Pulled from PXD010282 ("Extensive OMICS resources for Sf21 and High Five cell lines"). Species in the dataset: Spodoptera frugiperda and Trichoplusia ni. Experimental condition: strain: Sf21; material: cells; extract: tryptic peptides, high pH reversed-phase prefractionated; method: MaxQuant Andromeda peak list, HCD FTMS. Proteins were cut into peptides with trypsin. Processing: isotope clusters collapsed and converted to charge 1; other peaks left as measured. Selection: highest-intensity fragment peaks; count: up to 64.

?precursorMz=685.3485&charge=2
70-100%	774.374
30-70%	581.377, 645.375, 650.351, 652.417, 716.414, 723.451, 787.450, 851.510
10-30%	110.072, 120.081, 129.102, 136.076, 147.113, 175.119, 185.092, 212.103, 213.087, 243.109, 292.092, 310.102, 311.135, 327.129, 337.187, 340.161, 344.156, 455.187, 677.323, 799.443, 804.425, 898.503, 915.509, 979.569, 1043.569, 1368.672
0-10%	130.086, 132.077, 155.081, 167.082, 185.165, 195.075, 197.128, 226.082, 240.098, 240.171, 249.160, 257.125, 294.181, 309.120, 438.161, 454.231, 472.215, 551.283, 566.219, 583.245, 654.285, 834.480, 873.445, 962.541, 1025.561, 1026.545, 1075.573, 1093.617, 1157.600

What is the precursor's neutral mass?
1368.682 Da, calculated as (m/z − 1.00728) × 2.

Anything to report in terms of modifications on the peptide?
Yes, the peptide carries oxidation on M10.

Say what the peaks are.
y1 at 175.119 | a2 at 185.092 | b2-H2O at 195.075 | b2 at 213.087 | b3-H2O at 309.120 | b3-NH3 at 310.102 | b3 at 327.129 | internal-PNQ at 340.161 | b4-NH3 at 438.161 | b4 at 455.187 | b5-NH3 at 566.219 | y5-CH4SO at 581.377 | b5 at 583.245 | y5 at 645.375 | y6-CH4SO at 652.417 | b6 at 654.285 | y6 at 716.414 | y7-CH4SO at 723.451 | y7 at 787.450 | y8-CH4SO at 851.510 | y8 at 915.509 | y9-CH4SO at 979.569 | y9-NH3 at 1026.545 | y9 at 1043.569 | y10-CH4SO at 1093.617 | y10 at 1157.600

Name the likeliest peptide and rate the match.
DPNQQAAPLM[+15.9949]LR
Confidence in the match: almost certain, 99%

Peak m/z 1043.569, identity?
Peak m/z 1043.569 -> y9: the last 9 residues (QQAAPLMLR), charge 1+.